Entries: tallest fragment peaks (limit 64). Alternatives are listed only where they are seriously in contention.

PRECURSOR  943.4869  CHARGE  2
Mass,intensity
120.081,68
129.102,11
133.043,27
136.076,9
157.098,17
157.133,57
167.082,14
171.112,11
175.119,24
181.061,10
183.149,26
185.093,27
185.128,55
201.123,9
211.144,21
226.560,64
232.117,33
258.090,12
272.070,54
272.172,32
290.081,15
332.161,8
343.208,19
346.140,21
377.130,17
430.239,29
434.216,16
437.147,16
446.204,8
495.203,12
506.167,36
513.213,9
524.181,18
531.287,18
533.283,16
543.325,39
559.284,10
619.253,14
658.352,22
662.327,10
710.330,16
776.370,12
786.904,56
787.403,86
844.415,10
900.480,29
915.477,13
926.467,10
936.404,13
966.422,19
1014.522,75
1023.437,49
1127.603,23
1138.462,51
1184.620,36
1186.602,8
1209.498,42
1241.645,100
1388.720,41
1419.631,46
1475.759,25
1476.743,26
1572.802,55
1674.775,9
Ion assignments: {"y1": 175.119, "y2": 272.172, "y3": 343.208, "y4": 430.239, "y5": 543.325, "y6": 658.352, "y7": 787.403, "y8": 900.480, "y9": 1014.522, "y10": 1127.603, "y11": 1184.620, "y12": 1241.645, "y13": 1388.720, "y14": 1475.759, "y15": 1572.802, "y15++": 786.904, "b2": 185.128, "a2": 157.133, "int. PS-CO": 157.098, "int. PS-H2O": 167.082, "int. GI": 171.112, "int. PS": 185.093, "int. IS": 201.123, "int. PSF": 332.161, "int. PSFGG": 446.204, "int. PSFGGI": 559.284, "imm F": 120.081}
Call: ALEPSFGGINLEDISAPR, probability 0.99
Molecular formula: C83H132N22O28
Calculated mass: 1884.9581 Da
Error: +0.6 ppm
Intensity explained: 55%
Backbone bonds with an ion: 16 of 17

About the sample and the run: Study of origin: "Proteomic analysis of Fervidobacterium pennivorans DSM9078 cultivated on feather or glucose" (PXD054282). Sample source (organism): Fervidobacterium pennivorans DSM 9078. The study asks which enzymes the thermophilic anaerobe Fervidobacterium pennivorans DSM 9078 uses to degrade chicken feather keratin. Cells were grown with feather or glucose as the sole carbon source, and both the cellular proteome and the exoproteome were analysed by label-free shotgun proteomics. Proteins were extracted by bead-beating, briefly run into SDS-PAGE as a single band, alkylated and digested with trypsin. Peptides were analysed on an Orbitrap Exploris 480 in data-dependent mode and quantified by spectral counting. The sample: strain: DSM 9078; genome: CP003260. Digestion enzyme: trypsin. Recorded on Orbitrap Exploris 480.